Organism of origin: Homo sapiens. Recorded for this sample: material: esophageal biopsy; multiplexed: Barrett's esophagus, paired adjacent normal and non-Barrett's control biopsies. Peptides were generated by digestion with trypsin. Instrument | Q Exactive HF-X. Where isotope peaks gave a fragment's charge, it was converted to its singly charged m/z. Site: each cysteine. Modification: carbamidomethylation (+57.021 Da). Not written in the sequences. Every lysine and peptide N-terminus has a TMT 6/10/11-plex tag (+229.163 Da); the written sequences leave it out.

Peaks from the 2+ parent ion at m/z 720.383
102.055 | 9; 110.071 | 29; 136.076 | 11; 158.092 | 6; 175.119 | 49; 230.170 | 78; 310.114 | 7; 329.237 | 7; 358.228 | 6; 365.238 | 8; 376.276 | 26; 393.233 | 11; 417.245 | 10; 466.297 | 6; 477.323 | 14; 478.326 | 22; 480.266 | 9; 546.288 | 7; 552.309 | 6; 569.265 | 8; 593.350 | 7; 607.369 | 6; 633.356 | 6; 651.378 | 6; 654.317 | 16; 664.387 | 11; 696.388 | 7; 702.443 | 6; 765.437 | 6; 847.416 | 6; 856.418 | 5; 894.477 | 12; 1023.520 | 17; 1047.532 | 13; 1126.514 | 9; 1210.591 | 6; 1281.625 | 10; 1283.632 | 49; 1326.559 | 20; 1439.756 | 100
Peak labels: 175.119 (y1), 417.245 (y3), 546.288 (y4), 847.416 (y7), 1047.532 (y9), 393.233 (b1), 480.266 (b2), 593.350 (b3), 664.387 (b4), 765.437 (b5), 894.477 (b6), 1023.520 (b7), 158.092 (y1-17), 365.238 (a1), 1439.756 (parent), 102.055 (E immonium), 136.076 (Y immonium), 230.170 (cleaved tag)
Shortlist:
  YSLATEEIER (firm)
Mods: only the fixed ones
Chemical formula: C60[13C]4H103N14[15N]O22
Theoretical neutral mass: 1438.7507 Da
Matched intensity: 57%
Cleavages seen: 8 of 9
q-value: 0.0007